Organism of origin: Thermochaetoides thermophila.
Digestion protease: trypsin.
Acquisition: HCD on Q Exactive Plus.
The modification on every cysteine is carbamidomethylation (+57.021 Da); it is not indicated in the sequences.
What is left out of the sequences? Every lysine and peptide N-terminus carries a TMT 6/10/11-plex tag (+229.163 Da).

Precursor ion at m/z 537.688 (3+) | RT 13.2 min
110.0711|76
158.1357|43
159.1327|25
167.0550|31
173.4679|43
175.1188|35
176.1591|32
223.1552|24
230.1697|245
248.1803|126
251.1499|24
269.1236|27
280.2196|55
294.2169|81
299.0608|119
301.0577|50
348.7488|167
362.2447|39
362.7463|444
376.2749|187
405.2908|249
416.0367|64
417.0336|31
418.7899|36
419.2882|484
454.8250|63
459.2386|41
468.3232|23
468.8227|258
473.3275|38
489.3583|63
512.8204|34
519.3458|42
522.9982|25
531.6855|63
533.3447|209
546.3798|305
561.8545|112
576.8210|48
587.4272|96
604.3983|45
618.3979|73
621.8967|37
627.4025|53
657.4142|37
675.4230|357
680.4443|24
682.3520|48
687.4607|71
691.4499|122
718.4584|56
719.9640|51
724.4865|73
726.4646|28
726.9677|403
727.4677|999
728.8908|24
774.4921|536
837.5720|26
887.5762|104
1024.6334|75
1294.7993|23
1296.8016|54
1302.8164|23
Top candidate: KHIVEGLK (very high, 99%)
Chemical formula: C66[13C]12H134N15[15N]3O17 | Calculated mass: 1610.0488 Da | Bond coverage: 7 of 7 | Neutral mass: 1610.042 Da
Identified fragments:
mz,ion
110.0711,H immonium
223.1552,HI-CO internal
230.1697,intact tag
251.1499,HI internal
294.2169,b1++
362.7463,b2++
376.2749,y1
419.2882,b3++
468.8227,b4++
489.3583,y2
512.8204,y7++
531.6855,parent-H2O+++
533.3447,b5++
546.3798,y3
561.8545,b6++
587.4272,b1
618.3979,b7++
657.4142,y4-H2O
675.4230,y4
724.4865,b2
774.4921,y5
837.5720,b3
887.5762,y6
1024.6334,y7